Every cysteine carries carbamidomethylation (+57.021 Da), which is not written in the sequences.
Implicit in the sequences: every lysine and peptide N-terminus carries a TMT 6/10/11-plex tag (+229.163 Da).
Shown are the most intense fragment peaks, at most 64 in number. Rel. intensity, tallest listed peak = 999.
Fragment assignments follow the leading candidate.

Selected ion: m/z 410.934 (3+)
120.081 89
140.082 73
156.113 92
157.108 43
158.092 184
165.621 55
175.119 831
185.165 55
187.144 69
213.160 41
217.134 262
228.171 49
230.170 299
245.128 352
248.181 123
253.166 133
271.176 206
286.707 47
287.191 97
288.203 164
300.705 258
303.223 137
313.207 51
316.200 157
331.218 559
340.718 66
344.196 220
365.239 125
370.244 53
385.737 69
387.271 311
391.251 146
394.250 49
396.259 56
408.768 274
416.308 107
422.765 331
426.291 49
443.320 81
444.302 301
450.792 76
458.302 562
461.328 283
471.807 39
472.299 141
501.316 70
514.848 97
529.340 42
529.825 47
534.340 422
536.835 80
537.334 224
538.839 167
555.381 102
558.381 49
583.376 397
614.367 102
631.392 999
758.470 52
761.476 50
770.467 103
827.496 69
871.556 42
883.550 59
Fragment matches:
  120.081 imm. F
  157.108 y1-H2O
  158.092 y1-NH3
  175.119 y1
  185.165 VL-CO internal
  213.160 VL internal
  217.134 PF-CO internal
  230.170 cleaved tag
  245.128 PF internal
  271.176 y2-NH3
  288.203 y2
  300.705 b3²⁺
  303.223 a1
  316.200 y5²⁺
  331.218 b1
  340.718 b4-NH3²⁺
  344.196 PFV internal
  370.244 y3-NH3
  385.737 y6-NH3²⁺
  387.271 y3
  394.250 y6²⁺
  416.308 a2
  422.765 b5²⁺
  426.291 b2-H2O
  444.302 b2
  450.792 y7²⁺
  472.299 b6²⁺
  534.340 y4
  583.376 b3-NH3
  614.367 y5-NH3
  631.392 y5
  770.467 y6-NH3
  827.496 b5-NH3
  883.550 y7-NH3
Best hit: TLRPFVLR 99%
Mods: only the fixed ones
Chemical formula: C55[13C]4H100N15[15N]O12
Explained intensity: 69%
Bond coverage: 7 of 7
Protein: Phospholipid scramblase 4 (PLSCR4, Q9NRQ2)
Species: Homo sapiens
Measured neutral mass: 1229.780 Da

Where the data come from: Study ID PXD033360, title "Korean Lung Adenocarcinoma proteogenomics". Biological source: Homo sapiens. Experimental condition: material: lung tissue; clinical group: never-smoker lung adenocarcinoma without EGFR or ALK alteration; extract: tryptic peptides, high-pH reversed-phase fraction, global proteome; fraction: 23. Proteins were digested with trypsin. The peptide ions were fragmented by HCD; the mass spectrometer was Q Exactive.